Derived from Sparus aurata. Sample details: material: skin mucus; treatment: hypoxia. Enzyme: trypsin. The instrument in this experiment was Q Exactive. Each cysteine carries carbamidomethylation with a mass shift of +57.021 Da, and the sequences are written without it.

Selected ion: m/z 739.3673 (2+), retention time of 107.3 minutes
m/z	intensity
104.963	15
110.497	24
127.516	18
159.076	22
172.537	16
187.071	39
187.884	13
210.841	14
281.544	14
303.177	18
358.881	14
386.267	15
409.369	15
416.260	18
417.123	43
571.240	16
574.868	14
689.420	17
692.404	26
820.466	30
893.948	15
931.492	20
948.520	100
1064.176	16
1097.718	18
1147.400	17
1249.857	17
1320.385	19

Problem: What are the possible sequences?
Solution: DADDIQQYLLQR (firm)

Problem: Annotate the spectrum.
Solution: 303.18 y2 +QR | 416.26 y3 +L | 692.40 y5 +YL | 820.47 y6 +Q | 948.52 y7 +Q | 187.07 b2 +DA | 417.12 b4 +DD | 931.49 y7-17 | 159.08 a2